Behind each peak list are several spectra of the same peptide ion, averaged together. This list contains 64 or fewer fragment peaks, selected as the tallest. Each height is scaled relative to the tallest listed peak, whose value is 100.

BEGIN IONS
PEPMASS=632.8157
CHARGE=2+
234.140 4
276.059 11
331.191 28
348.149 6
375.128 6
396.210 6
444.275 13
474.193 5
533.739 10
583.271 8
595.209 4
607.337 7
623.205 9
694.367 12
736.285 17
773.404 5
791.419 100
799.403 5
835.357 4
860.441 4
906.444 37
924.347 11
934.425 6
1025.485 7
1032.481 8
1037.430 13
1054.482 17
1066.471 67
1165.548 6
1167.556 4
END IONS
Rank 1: VVC[Carbamidomethyl]DPSYLPSK
Reliability: almost certain, 99%
Molecular formula: C56H89N13O18S | Monoisotopic mass: 1263.6169 Da | Explained intensity: 77%
Identified fragments: 234.140 y2, 331.191 y3, 444.275 y4, 607.337 y5, 694.367 y6, 791.419 y7, 396.210 y7^2+, 906.444 y8, 1066.471 y9, 533.739 y9^2+, 1165.548 y10, 583.271 y10^2+, 474.193 b4, 934.425 b8, 773.404 y7-18, 276.059 C[Carbamidomethyl]D internal, 348.149 PSY internal, 375.128 VC[Carbamidomethyl]D internal

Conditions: Derived from Zea mays. Fragmentation type: CID.